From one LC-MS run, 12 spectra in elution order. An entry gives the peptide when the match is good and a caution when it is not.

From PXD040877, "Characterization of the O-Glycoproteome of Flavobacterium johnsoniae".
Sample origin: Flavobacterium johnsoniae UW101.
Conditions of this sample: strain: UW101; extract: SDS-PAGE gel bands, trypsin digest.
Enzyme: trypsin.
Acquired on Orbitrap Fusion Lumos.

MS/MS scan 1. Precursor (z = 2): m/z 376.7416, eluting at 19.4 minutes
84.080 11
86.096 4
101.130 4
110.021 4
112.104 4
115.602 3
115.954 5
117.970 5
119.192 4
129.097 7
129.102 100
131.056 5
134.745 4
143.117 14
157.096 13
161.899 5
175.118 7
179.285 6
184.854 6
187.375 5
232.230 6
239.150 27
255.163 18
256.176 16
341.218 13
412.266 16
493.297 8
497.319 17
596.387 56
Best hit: GVVRPPK
ID confidence: probable
Molecular formula: C34H61N11O8
Error: -2.4 ppm
Share of listed intensity explained: 66%
Organism: Flavobacterium johnsoniae
Observed mass: 751.469 Da
Annotation:
84.080 11 K-NH3 immonium
86.096 4 ?
101.130 4 ?
110.021 4 ?
112.104 4 ?
115.602 3 ?
115.954 5 ?
117.970 5 ?
119.192 4 ?
129.097 7 ?
129.102 100 a2
131.056 5 ?
134.745 4 ?
143.117 14 ?
157.096 13 b2
161.899 5 ?
175.118 7 ?
179.285 6 ?
184.854 6 ?
187.375 5 ?
232.230 6 ?
239.150 27 ?
255.163 18 b5 2+
256.176 16 int VR
341.218 13 y3
412.266 16 b4
493.297 8 ?
497.319 17 y4
596.387 56 y5

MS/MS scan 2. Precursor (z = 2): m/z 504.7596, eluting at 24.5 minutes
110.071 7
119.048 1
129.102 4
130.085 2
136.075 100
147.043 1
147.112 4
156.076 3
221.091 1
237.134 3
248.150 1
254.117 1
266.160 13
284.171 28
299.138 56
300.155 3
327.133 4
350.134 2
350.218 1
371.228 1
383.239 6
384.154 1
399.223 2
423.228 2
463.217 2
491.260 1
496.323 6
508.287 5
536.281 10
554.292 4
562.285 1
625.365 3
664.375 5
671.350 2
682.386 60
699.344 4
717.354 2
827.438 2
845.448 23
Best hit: YYGELVHK
ID confidence: confident
Molecular formula: C48H69N11O13
Error: -3.0 ppm
Share of listed intensity explained: 90%
Organism: Flavobacterium johnsoniae
Observed mass: 1007.505 Da
Annotation:
110.071 7 H immonium
119.048 1 ?
129.102 4 y1-H2O
130.085 2 y1-NH3
136.075 100 Y immonium
147.043 1 ?
147.112 4 y1
156.076 3 ?
221.091 1 int YG
237.134 3 int VH
248.150 1 ?
254.117 1 ?
266.160 13 y2-H2O
284.171 28 y2
299.138 56 a2
300.155 3 int GEL
327.133 4 b2
350.134 2 int YGE
350.218 1 int LVH
371.228 1 ?
383.239 6 y3
384.154 1 b3
399.223 2 int GELV
423.228 2 y7 2+
463.217 2 int YGEL
491.260 1 ?
496.323 6 y4
508.287 5 ?
536.281 10 ?
554.292 4 ?
562.285 1 ?
625.365 3 y5
664.375 5 y6-H2O
671.350 2 ?
682.386 60 y6
699.344 4 ?
717.354 2 ?
827.438 2 y7-H2O
845.448 23 y7

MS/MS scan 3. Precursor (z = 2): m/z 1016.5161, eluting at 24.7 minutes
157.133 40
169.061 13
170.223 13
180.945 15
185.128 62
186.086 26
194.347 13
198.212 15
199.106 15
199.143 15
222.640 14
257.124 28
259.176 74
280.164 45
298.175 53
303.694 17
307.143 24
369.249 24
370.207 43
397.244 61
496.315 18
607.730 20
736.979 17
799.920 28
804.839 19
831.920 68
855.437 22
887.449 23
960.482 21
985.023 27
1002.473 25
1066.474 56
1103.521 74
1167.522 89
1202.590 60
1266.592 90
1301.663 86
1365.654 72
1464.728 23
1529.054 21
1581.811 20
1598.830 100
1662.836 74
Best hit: IAGQPTVVVTGNKM(+15.99)NAQC(+57.02)K
ID confidence: probable
Molecular formula: C84H146N26O28S2
Error: -3.2 ppm
Share of listed intensity explained: 73%
Organism: Flavobacterium johnsoniae
Observed mass: 2031.018 Da
Annotation:
157.133 40 a2
169.061 13 ?
170.223 13 ?
180.945 15 ?
185.128 62 b2
186.086 26 ?
194.347 13 ?
198.212 15 ?
199.106 15 ?
199.143 15 ?
222.640 14 ?
257.124 28 int AGQ
259.176 74 ?
280.164 45 int PTV-H2O
298.175 53 int PTV
303.694 17 ?
307.143 24 y2
369.249 24 ?
370.207 43 b4
397.244 61 int PTVV
496.315 18 int PTVVV
607.730 20 ?
736.979 17 ?
799.920 28 y15-CH4SO 2+
804.839 19 ?
831.920 68 y15 2+
855.437 22 ?
887.449 23 ?
960.482 21 ?
985.023 27 ?
1002.473 25 y9-CH4SO
1066.474 56 y9
1103.521 74 y10-CH4SO
1167.522 89 y10
1202.590 60 y11-CH4SO
1266.592 90 y11
1301.663 86 y12-CH4SO
1365.654 72 y12
1464.728 23 y13
1529.054 21 ?
1581.811 20 ?
1598.830 100 y15-CH4SO
1662.836 74 y15

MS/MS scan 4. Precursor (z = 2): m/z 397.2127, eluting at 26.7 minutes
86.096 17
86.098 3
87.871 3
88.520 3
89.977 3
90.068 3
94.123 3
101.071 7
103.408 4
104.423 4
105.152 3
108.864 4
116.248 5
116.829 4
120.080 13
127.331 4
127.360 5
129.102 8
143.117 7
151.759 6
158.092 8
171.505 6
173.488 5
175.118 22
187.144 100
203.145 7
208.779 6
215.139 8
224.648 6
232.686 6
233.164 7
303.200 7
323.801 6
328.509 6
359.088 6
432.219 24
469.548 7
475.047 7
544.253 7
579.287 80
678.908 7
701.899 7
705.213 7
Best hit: unidentified
Observed mass: 792.411 Da

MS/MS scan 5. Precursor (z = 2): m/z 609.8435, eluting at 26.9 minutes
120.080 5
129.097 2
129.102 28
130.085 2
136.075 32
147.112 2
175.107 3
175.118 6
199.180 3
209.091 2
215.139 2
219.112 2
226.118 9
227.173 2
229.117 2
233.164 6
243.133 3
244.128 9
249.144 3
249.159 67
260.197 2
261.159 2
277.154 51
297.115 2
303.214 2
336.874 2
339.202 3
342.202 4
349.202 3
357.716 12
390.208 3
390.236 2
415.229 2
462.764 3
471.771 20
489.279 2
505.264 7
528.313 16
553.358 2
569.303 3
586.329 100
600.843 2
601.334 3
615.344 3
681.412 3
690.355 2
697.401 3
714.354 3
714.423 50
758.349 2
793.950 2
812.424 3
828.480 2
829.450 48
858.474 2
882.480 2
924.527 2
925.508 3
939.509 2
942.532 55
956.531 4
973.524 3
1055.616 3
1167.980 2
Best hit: YLLDKPVNTR
ID confidence: confident
Molecular formula: C55H91N15O16
Error: -3.6 ppm
Share of listed intensity explained: 82%
Organism: Flavobacterium johnsoniae
Observed mass: 1217.672 Da
Annotation:
120.080 5 ?
129.097 2 ?
129.102 28 ?
130.085 2 ?
136.075 32 Y immonium
147.112 2 ?
175.107 3 ?
175.118 6 y1
199.180 3 int LL-CO
209.091 2 ?
215.139 2 ?
219.112 2 ?
226.118 9 ?
227.173 2 int LL
229.117 2 int LD
233.164 6 ?
243.133 3 ?
244.128 9 int DK
249.144 3 ?
249.159 67 a2
260.197 2 ?
261.159 2 ?
277.154 51 b2
297.115 2 ?
303.214 2 ?
336.874 2 ?
339.202 3 ?
342.202 4 int LLD
349.202 3 y6-NH3 2+
357.716 12 y6 2+
390.208 3 y3
390.236 2 b3
415.229 2 y7 2+
462.764 3 y8-H2O 2+
471.771 20 y8 2+
489.279 2 y4
505.264 7 b4
528.313 16 y9 2+
553.358 2 ?
569.303 3 y5-NH3
586.329 100 y5
600.843 2 p-H2O 2+
601.334 3 p-NH3 2+
615.344 3 b5-H2O
681.412 3 ?
690.355 2 ?
697.401 3 y6-NH3
714.354 3 ?
714.423 50 y6
758.349 2 ?
793.950 2 ?
812.424 3 y7-NH3
828.480 2 ?
829.450 48 y7
858.474 2 ?
882.480 2 ?
924.527 2 y8-H2O
925.508 3 b8-H2O
939.509 2 ?
942.532 55 y8
956.531 4 ?
973.524 3 ?
1055.616 3 y9
1167.980 2 ?

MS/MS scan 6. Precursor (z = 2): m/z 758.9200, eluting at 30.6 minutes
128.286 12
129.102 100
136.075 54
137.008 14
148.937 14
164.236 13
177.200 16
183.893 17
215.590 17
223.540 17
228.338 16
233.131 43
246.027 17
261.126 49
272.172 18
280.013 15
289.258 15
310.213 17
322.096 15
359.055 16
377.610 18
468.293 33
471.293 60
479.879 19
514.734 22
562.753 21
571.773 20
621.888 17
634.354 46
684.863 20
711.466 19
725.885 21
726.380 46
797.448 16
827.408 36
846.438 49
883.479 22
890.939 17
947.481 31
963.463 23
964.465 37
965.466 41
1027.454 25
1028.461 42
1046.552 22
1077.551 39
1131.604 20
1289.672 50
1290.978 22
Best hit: KVGTAITPDYPNLK
ID confidence: probable
Molecular formula: C69H113N17O21
Error: -2.8 ppm
Share of listed intensity explained: 34%
Organism: Flavobacterium johnsoniae
Observed mass: 1515.825 Da
Annotation:
128.286 12 ?
129.102 100 y1-H2O
136.075 54 Y immonium
137.008 14 ?
148.937 14 ?
164.236 13 ?
177.200 16 ?
183.893 17 ?
215.590 17 ?
223.540 17 ?
228.338 16 ?
233.131 43 ?
246.027 17 ?
261.126 49 ?
272.172 18 ?
280.013 15 ?
289.258 15 ?
310.213 17 ?
322.096 15 ?
359.055 16 ?
377.610 18 ?
468.293 33 ?
471.293 60 y4
479.879 19 ?
514.734 22 ?
562.753 21 ?
571.773 20 ?
621.888 17 ?
634.354 46 y5
684.863 20 ?
711.466 19 ?
725.885 21 ?
726.380 46 ?
797.448 16 ?
827.408 36 ?
846.438 49 y7
883.479 22 b9
890.939 17 ?
947.481 31 y8
963.463 23 ?
964.465 37 ?
965.466 41 ?
1027.454 25 ?
1028.461 42 ?
1046.552 22 b10
1077.551 39 ?
1131.604 20 y10
1289.672 50 y12
1290.978 22 ?

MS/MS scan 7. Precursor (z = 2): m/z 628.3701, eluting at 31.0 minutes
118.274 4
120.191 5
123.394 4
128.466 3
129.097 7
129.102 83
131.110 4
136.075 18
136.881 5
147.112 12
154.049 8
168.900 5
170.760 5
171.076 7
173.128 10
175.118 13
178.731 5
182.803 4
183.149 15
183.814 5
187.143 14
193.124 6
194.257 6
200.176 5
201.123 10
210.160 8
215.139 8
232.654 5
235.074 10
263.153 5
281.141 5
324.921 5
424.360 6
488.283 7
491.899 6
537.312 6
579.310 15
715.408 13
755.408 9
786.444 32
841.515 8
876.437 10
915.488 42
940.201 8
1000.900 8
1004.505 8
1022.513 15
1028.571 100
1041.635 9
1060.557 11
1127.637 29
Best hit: KVLEANIEALR
ID confidence: confident
Molecular formula: C55H98N16O17
Error: -3.1 ppm
Share of listed intensity explained: 38%
Organism: Flavobacterium johnsoniae
Observed mass: 1254.726 Da
Annotation:
118.274 4 ?
120.191 5 ?
123.394 4 ?
128.466 3 ?
129.097 7 ?
129.102 83 ?
131.110 4 ?
136.075 18 ?
136.881 5 ?
147.112 12 ?
154.049 8 ?
168.900 5 ?
170.760 5 ?
171.076 7 ?
173.128 10 ?
175.118 13 y1
178.731 5 ?
182.803 4 ?
183.149 15 ?
183.814 5 ?
187.143 14 ?
193.124 6 ?
194.257 6 ?
200.176 5 a2
201.123 10 ?
210.160 8 b2-H2O
215.139 8 ?
232.654 5 ?
235.074 10 ?
263.153 5 ?
281.141 5 ?
324.921 5 ?
424.360 6 ?
488.283 7 y4
491.899 6 ?
537.312 6 ?
579.310 15 ?
715.408 13 y6
755.408 9 ?
786.444 32 y7
841.515 8 ?
876.437 10 ?
915.488 42 y8
940.201 8 ?
1000.900 8 ?
1004.505 8 ?
1022.513 15 ?
1028.571 100 y9
1041.635 9 ?
1060.557 11 ?
1127.637 29 y10

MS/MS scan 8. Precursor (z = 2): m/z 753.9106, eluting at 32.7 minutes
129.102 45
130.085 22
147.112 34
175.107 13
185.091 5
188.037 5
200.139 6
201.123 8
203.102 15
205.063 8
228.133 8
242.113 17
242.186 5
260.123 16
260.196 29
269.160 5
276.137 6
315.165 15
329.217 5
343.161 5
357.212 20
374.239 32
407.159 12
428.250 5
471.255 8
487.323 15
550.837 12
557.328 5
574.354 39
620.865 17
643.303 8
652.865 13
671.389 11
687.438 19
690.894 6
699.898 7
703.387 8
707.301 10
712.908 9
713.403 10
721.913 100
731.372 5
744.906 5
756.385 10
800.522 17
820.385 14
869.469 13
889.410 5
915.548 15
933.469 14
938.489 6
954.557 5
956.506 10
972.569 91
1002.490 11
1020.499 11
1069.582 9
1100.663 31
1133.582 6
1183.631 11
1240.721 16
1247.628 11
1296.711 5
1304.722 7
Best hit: TTGM(+15.99)KGDIISLNLK
ID confidence: confident
Molecular formula: C64H115N17O22S
Error: -3.8 ppm
Share of listed intensity explained: 94%
Organism: Flavobacterium johnsoniae
Observed mass: 1505.807 Da
Annotation:
129.102 45 y1-H2O
130.085 22 y1-NH3
147.112 34 y1
175.107 13 a2
185.091 5 b2-H2O
188.037 5 ?
200.139 6 int LN-CO
201.123 8 int IS
203.102 15 b2
205.063 8 int GM(+15.99)
228.133 8 int LN
242.113 17 b3-H2O
242.186 5 y2-H2O
260.123 16 b3
260.196 29 y2
269.160 5 ?
276.137 6 int M(+15.99)K
315.165 15 int SLN
329.217 5 ?
343.161 5 b4-CH4SO
357.212 20 y3-NH3
374.239 32 y3
407.159 12 b4
428.250 5 int ISLN
471.255 8 b5-CH4SO
487.323 15 y4
550.837 12 y10 2+
557.328 5 y5-NH3
574.354 39 y5
620.865 17 y12-CH4SO 2+
643.303 8 b7-CH4SO
652.865 13 y12 2+
671.389 11 y13-CH4SO 2+
687.438 19 y6
690.894 6 ?
699.898 7 ?
703.387 8 y13 2+
707.301 10 b7
712.908 9 ?
713.403 10 ?
721.913 100 p-CH4SO 2+
731.372 5 ?
744.906 5 p-H2O 2+
756.385 10 b8-CH4SO
800.522 17 y7
820.385 14 b8
869.469 13 b9-CH4SO
889.410 5 ?
915.548 15 y8
933.469 14 b9
938.489 6 ?
954.557 5 y9-H2O
956.506 10 b10-CH4SO
972.569 91 y9
1002.490 11 b10-H2O
1020.499 11 b10
1069.582 9 b11-CH4SO
1100.663 31 y10
1133.582 6 b11
1183.631 11 b12-CH4SO
1240.721 16 y12-CH4SO
1247.628 11 b12
1296.711 5 b13-CH4SO
1304.722 7 y12

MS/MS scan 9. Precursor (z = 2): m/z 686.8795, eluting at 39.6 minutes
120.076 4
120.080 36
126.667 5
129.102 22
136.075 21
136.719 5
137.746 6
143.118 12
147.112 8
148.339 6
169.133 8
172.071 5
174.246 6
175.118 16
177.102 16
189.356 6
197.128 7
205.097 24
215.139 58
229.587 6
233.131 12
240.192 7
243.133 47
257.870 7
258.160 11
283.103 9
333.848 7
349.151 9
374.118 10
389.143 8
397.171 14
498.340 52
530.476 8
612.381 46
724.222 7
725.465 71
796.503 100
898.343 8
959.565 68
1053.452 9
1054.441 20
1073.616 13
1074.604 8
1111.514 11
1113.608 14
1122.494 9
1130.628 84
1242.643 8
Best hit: LEGNYALNPIIR
ID confidence: confident
Molecular formula: C62H101N17O18
Error: -4.8 ppm
Share of listed intensity explained: 66%
Organism: Flavobacterium johnsoniae
Observed mass: 1371.744 Da
Annotation:
120.076 4 ?
120.080 36 ?
126.667 5 ?
129.102 22 ?
136.075 21 Y immonium
136.719 5 ?
137.746 6 ?
143.118 12 ?
147.112 8 ?
148.339 6 ?
169.133 8 ?
172.071 5 int GN
174.246 6 ?
175.118 16 y1
177.102 16 ?
189.356 6 ?
197.128 7 ?
205.097 24 ?
215.139 58 a2
229.587 6 ?
233.131 12 ?
240.192 7 ?
243.133 47 b2
257.870 7 ?
258.160 11 ?
283.103 9 ?
333.848 7 ?
349.151 9 int NYA
374.118 10 ?
389.143 8 ?
397.171 14 b4-NH3
498.340 52 y4
530.476 8 ?
612.381 46 y5
724.222 7 ?
725.465 71 y6
796.503 100 y7
898.343 8 ?
959.565 68 y8
1053.452 9 ?
1054.441 20 ?
1073.616 13 y9
1074.604 8 ?
1111.514 11 ?
1113.608 14 y10-NH3
1122.494 9 ?
1130.628 84 y10
1242.643 8 y11-NH3

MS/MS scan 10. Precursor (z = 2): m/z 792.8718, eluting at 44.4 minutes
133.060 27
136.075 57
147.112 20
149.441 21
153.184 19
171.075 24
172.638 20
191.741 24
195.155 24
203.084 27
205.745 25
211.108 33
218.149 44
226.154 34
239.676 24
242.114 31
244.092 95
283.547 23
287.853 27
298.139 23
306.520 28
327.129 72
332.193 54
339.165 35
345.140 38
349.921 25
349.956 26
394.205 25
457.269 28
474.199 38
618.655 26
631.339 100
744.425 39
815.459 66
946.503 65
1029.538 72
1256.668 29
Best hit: DQTFM(+15.99)MAIGELNAK
ID confidence: confident
Molecular formula: C67H109N17O23S2
Error: -2.1 ppm
Share of listed intensity explained: 53%
Organism: Flavobacterium johnsoniae
Observed mass: 1583.729 Da
Annotation:
133.060 27 ?
136.075 57 ?
147.112 20 y1
149.441 21 ?
153.184 19 ?
171.075 24 ?
172.638 20 ?
191.741 24 ?
195.155 24 ?
203.084 27 int MA
205.745 25 ?
211.108 33 ?
218.149 44 y2
226.154 34 ?
239.676 24 ?
242.114 31 ?
244.092 95 b2
283.547 23 ?
287.853 27 ?
298.139 23 ?
306.520 28 ?
327.129 72 b3-H2O
332.193 54 y3
339.165 35 ?
345.140 38 b3
349.921 25 ?
349.956 26 ?
394.205 25 ?
457.269 28 ?
474.199 38 b4-H2O
618.655 26 ?
631.339 100 y6
744.425 39 y7
815.459 66 y8
946.503 65 y9
1029.538 72 y10-CH4SO
1256.668 29 ?

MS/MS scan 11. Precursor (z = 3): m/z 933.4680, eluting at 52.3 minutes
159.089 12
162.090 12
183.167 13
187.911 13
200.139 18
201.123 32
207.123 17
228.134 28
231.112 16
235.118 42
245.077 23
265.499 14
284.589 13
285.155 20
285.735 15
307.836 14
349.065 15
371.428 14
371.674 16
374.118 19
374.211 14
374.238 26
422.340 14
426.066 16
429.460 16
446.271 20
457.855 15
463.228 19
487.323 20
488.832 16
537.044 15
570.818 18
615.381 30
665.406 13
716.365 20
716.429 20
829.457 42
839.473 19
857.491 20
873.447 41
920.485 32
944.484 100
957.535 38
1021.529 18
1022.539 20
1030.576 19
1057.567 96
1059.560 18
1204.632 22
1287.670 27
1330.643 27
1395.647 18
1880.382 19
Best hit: DIPHPAIEALFTVDEETGM(+15.99)TGALNLK
ID confidence: probable
Molecular formula: C123H196N30O42S
Error: -0.8 ppm
Share of listed intensity explained: 48%
Organism: Flavobacterium johnsoniae
Observed mass: 2797.382 Da
Annotation:
159.089 12 ?
162.090 12 ?
183.167 13 ?
187.911 13 ?
200.139 18 ?
201.123 32 a2
207.123 17 ?
228.134 28 ?
231.112 16 ?
235.118 42 ?
245.077 23 ?
265.499 14 ?
284.589 13 ?
285.155 20 ?
285.735 15 ?
307.836 14 ?
349.065 15 ?
371.428 14 ?
371.674 16 ?
374.118 19 int DEE
374.211 14 ?
374.238 26 y3
422.340 14 ?
426.066 16 ?
429.460 16 ?
446.271 20 ?
457.855 15 ?
463.228 19 b4
487.323 20 y4
488.832 16 ?
537.044 15 ?
570.818 18 ?
615.381 30 y6
665.406 13 ?
716.365 20 ?
716.429 20 y7
829.457 42 ?
839.473 19 ?
857.491 20 ?
873.447 41 b8
920.485 32 y9
944.484 100 b9
957.535 38 y10-CH4SO
1021.529 18 y10
1022.539 20 y10 iso1
1030.576 19 ?
1057.567 96 b10
1059.560 18 ?
1204.632 22 b11
1287.670 27 b12-H2O
1330.643 27 y13-CH4SO
1395.647 18 ?
1880.382 19 ?

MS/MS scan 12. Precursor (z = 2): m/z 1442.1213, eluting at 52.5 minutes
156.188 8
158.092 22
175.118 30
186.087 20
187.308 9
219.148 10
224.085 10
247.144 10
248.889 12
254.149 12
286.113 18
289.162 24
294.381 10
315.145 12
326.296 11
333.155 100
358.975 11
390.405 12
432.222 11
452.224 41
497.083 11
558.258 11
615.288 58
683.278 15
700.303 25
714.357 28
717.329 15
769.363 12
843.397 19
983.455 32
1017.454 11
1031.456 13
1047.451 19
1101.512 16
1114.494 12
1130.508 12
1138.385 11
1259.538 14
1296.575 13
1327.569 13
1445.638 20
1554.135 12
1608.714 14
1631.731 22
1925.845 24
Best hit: NAFVGNNIM(+15.99)YSFTTEM(+15.99)GMEVYYNR
ID confidence: possible
Alternatives: NAFVGNNIM(+15.99)YSFTTEMGM(+15.99)EVYYNR, unlikely; NAFVGNNIMYSFTTEM(+15.99)GM(+15.99)EVYYNR, unlikely
Same sequence; the site is what is uncertain.
Organism: Flavobacterium johnsoniae
Observed mass: 2882.228 Da
Annotation for the first candidate:
156.188 8 ?
158.092 22 a2
175.118 30 y1
186.087 20 b2
187.308 9 ?
219.148 10 int FV-CO
224.085 10 ?
247.144 10 int FV
248.889 12 ?
254.149 12 ?
286.113 18 int GNN
289.162 24 y2
294.381 10 ?
315.145 12 b3-H2O
326.296 11 ?
333.155 100 b3
358.975 11 ?
390.405 12 ?
432.222 11 b4
452.224 41 y3
497.083 11 ?
558.258 11 ?
615.288 58 y4
683.278 15 ?
700.303 25 b7-NH3
714.357 28 y5
717.329 15 b7
769.363 12 ?
843.397 19 y6
983.455 32 ?
1017.454 11 ?
1031.456 13 y8
1047.451 19 ?
1101.512 16 ?
1114.494 12 y9-CH4SO
1130.508 12 ?
1138.385 11 ?
1259.538 14 ?
1296.575 13 ?
1327.569 13 ?
1445.638 20 y12-CH4SO
1554.135 12 ?
1608.714 14 ?
1631.731 22 ?
1925.845 24 ?